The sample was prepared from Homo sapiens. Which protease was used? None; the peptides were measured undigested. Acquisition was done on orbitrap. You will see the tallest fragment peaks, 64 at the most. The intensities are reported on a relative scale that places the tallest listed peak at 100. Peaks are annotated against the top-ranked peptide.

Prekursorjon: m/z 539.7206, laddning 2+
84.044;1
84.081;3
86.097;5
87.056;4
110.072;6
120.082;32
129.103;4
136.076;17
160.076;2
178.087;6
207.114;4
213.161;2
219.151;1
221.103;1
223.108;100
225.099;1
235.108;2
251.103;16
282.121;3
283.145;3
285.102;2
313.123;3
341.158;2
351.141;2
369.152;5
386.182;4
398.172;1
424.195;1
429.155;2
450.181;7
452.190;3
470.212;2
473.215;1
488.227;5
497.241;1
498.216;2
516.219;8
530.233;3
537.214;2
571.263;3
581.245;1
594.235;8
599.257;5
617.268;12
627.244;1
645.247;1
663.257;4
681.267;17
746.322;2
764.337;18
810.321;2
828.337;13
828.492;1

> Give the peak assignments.
mz,ion
313.123,y2 +M[Oxidation]F
450.181,y3 +H
537.214,y4 +S
594.235,y5 +G
681.267,y6 +S
828.337,y7 +F
251.103,b2 +SY
398.172,b3 +F
386.182,y3-CH4SO
473.215,y4-CH4SO
530.233,y5-CH4SO
617.268,y6-CH4SO
663.257,y6-H2O
764.337,y7-CH4SO
810.321,y7-H2O
223.108,a2
207.114,int(FS-CO)
225.099,int(SH)
235.108,int(FS)
282.121,int(GSH)
285.102,int(HM[Oxidation])
369.152,int(SGSH)
429.155,int(GSHM[Oxidation])
110.072,imm. H
120.082,imm. F
136.076,imm. Y

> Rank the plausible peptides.
SYFSGSHM[Oxidation]F, very strong, 99%

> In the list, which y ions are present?
y2, y3, y4, y5, y6 and y7.

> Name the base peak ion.
Ion a2 is the peak at m/z 223.108: the first 2 residues (SY), charge 1+, minus CO.

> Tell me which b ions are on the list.
b2 and b3.

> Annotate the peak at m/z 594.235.
m/z 594.235, ion y5, the last 5 residues (GSHMF), charge 1+.